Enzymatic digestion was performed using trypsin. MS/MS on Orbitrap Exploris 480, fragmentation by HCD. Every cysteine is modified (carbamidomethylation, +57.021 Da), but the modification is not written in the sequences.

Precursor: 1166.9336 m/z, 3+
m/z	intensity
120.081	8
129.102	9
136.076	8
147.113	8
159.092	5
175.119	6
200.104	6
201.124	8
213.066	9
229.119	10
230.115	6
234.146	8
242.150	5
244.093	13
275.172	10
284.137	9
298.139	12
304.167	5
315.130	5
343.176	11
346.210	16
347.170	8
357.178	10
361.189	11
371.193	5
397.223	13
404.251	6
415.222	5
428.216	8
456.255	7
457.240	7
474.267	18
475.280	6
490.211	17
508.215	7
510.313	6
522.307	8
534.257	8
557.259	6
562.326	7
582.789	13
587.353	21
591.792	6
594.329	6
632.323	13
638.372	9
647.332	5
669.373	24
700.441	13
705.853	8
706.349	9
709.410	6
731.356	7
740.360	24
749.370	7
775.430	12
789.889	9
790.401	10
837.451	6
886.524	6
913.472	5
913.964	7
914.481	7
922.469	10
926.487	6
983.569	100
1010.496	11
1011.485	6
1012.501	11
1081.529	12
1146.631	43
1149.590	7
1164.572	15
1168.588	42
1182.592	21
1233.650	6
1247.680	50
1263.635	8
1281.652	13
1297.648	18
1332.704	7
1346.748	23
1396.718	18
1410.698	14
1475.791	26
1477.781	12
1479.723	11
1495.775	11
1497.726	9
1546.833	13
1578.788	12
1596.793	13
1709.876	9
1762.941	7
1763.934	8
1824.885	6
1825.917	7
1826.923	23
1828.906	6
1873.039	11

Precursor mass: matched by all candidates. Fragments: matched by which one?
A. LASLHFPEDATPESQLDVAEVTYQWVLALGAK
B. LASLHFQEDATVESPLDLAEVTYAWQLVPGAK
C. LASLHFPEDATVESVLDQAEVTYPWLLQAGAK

C
b and y ions that find a matching peak: 11 for A, 7 for B and 28 for C.

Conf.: 0.99
Identified fragments: 147.113 [y1], 275.172 [y3], 346.210 [y4], 474.267 [y5], 587.353 [y6], 700.441 [y7], 886.524 [y8], 983.569 [y9], 1146.631 [y10], 1247.680 [y11], 1346.748 [y12], 1475.791 [y13], 1546.833 [y14], 522.307 [b5], 669.373 [b6], 1010.496 [b9], 1081.529 [b10], 1182.592 [b11], 591.792 [b11++], 1281.652 [b12], 1410.698 [b13], 705.853 [b13++], 1497.726 [b14], 749.370 [b14++], 1596.793 [b15], 1709.876 [b16], 1824.885 [b17], 1012.501 [b19++], 129.102 [y1-H2O], 201.124 [y2-NH3], 457.240 [y5-NH3], 1164.572 [b11-H2O], 582.789 [b11-H2O++], 1263.635 [b12-H2O], 632.323 [b12-H2O++], 1479.723 [b14-H2O], 740.360 [b14-H2O++], 1578.788 [b15-H2O], 789.889 [b15-H2O++], 200.104 [internal QA], 229.119 [internal VE], 242.150 [internal LQ], 244.093 [internal DQ], 315.130 [internal DQA], 357.178 [internal LDQ], 397.223 [internal PWL], 415.222 [internal VESV], 428.216 [internal LDQA], 638.372 [internal PWLLQ], 120.081 [imm. F], 136.076 [imm. Y], 159.092 [imm. W], 706.349 [b13++ iso1]